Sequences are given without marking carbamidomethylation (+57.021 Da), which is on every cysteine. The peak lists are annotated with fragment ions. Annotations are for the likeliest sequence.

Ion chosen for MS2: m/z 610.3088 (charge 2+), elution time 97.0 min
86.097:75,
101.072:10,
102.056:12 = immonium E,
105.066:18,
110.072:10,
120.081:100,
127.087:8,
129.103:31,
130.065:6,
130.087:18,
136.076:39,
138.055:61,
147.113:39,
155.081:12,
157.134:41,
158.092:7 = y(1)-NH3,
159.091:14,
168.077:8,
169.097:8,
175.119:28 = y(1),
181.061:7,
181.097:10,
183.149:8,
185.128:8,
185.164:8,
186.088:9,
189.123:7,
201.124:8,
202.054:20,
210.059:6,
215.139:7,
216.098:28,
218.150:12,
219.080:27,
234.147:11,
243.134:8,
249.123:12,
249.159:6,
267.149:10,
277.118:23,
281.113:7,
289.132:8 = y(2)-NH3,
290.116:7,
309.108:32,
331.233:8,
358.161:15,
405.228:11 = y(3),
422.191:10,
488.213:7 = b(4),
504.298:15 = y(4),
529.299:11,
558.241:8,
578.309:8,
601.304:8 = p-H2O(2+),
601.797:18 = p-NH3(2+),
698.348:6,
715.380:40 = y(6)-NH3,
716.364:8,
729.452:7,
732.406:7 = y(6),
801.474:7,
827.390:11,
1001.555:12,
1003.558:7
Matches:
- RTDDEVVVMR | 55%

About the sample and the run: Organisms in this study: Caenorhabditis elegans and Homo sapiens. Digestion: trypsin. Run on Q Exactive HF, fragmented with HCD.